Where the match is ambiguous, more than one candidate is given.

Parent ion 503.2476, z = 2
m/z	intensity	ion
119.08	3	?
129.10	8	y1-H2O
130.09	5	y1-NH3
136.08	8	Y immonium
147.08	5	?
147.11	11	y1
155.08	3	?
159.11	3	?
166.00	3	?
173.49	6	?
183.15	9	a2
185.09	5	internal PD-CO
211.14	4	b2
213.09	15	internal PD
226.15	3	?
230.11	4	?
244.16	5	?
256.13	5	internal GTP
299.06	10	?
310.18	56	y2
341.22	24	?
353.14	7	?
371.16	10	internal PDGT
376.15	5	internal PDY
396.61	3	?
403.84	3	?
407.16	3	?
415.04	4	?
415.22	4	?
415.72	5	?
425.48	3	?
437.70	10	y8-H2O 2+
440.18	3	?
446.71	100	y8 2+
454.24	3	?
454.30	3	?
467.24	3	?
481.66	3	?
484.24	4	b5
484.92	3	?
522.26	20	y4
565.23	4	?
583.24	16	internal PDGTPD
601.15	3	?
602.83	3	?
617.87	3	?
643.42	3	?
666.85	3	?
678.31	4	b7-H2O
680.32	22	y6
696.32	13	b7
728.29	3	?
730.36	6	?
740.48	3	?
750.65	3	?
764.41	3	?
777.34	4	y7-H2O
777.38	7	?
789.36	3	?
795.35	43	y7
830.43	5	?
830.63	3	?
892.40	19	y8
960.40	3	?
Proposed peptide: LPDGTPDYK 0.99
PTMs: none | Monoisotopic mass: 1004.4815 Da | Intensity explained: 69% | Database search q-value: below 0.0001 | Protein match: asparagine--tRNA ligase (CHLRE_03g193800v5, A0A2K3DYJ4) | Species: Chlamydomonas reinhardtii | Precursor neutral mass: 1004.481 Da | Stretches of unproven order: G4-T5, P6-D7

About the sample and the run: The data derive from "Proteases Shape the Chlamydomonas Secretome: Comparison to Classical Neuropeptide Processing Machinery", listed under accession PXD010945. Organism(s): Chlamydomonas reinhardtii. Digestion: trypsin. Mass spectrometer used: Orbitrap Fusion.